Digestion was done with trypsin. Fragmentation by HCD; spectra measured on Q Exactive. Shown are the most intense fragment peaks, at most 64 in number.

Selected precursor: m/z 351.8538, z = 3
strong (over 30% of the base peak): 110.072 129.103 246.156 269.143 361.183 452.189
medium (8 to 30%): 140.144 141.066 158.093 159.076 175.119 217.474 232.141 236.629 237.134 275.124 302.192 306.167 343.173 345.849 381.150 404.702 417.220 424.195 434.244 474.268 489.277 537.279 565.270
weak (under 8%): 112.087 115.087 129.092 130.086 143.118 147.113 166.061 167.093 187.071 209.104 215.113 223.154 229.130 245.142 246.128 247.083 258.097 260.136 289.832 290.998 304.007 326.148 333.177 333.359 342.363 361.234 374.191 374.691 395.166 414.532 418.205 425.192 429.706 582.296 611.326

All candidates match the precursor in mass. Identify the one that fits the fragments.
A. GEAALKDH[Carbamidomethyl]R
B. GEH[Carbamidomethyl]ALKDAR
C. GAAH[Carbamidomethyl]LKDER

B, sequence GEH[Carbamidomethyl]ALKDAR. In terms of matched b and y ions, the counts are 4 for A, 11 for B and 1 for C.

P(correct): 85%
Ions assigned: y1 = 175.119; y2 = 246.156; y3 = 361.183; y4 = 489.277; y4 2+ = 245.142; y7 2+ = 434.244; y7 3+ = 289.832; b2 = 187.071; b3 = 381.150; b4 = 452.189; b5 = 565.270; b7 2+ = 404.702; y1-NH3 = 158.093; y2-NH3 = 229.130; y3-H2O = 343.173; y4-NH3 2+ = 236.629; a2 = 159.076; a4 = 424.195; a5 = 537.279; p-H2O 3+ = 345.849; int EH[Carbamidomethyl]A = 395.166; immonium H = 110.072; immonium R-NH3 = 112.087